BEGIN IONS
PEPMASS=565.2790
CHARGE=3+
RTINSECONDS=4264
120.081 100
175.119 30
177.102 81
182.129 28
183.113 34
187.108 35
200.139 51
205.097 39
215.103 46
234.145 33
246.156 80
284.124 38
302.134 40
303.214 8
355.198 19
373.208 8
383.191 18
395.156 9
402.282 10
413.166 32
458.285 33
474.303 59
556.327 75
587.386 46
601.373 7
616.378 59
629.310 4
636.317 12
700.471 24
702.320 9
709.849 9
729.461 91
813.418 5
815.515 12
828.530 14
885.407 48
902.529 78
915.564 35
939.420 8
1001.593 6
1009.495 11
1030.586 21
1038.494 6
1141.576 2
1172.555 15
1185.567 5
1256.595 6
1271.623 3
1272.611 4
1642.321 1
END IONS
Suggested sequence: GFAFVYFERIDDSK, probability 90%
Chemical formula: C80H112N18O23 | Precursor mass error: +0.2 ppm | Matched intensity: 21% | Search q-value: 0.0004 | From protein: Transformer-2 protein homolog alpha (Tra2a, Q6PFR5) | Position in protein: 159-172 | Organism: Mus musculus
Ions assigned:
mz,ion
120.081,imm F
177.102,a2
205.097,b2
234.145,y2
636.317,y10++
709.849,y11++
1009.495,y8
1172.555,y9
1271.623,y10
Probable co-eluting peptide: QVSDLISVLR (2+, m/z 565.33): y1 175.119, y4 474.303, y5 587.386, y6 700.471, y8 902.529, y9 1001.593

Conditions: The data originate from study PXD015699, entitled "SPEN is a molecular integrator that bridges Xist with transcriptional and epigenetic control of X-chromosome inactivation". organism=Mus musculus. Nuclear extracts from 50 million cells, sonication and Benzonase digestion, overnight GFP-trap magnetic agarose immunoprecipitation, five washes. Conditions of this sample: material: nuclear extract; extract: GFP-trap immunoprecipitate. Proteins were subjected to digestion with trypsin. Which instrument and fragmentation? Q Exactive HF-X and HCD.